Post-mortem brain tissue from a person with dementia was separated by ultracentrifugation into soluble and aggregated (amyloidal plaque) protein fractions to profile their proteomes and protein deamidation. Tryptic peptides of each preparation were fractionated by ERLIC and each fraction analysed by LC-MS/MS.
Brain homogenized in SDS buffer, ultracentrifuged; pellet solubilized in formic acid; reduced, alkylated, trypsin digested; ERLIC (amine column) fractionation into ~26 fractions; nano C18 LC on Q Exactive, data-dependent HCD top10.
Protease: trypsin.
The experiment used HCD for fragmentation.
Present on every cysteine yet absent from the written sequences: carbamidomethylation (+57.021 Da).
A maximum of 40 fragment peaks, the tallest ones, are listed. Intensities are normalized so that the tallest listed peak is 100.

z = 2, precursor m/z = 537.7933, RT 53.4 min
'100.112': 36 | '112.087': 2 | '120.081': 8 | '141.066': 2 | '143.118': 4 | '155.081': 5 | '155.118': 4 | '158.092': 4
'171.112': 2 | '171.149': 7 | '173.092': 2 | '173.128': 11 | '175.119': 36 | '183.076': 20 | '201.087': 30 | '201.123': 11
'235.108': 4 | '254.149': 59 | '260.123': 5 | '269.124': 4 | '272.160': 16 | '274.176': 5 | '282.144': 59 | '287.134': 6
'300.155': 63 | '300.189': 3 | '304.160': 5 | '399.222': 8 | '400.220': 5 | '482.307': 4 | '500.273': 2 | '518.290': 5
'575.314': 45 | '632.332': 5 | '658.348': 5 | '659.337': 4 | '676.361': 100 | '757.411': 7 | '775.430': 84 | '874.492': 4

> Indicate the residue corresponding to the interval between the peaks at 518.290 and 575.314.
The match is glycine (G): gap 57.024, residue mass 57.021.

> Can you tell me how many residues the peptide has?
It has 10 residues.

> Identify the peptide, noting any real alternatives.
[+42.0106]-GTVVTGTLER, near certain, 99%

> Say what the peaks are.
112.087  Imm-R-NH3
158.092  y1-NH3
173.092  a2
173.128  int. TV-CO
175.119  y1
183.076  b2-H2O
201.087  b2
201.123  int. TV
260.123  int. TGT
272.160  a3
282.144  b3-H2O
287.134  y2-NH3
300.155  b3
300.189  int. TVV
304.160  y2
399.222  b4
400.220  y3-NH3
500.273  b5
518.290  y4
575.314  y5
658.348  b7
659.337  y6-NH3
676.361  y6
757.411  y7-H2O
775.430  y7
874.492  y8

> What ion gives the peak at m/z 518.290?
The m/z 518.290 peak is y4, meaning the last 4 residues (TLER), charge 1+.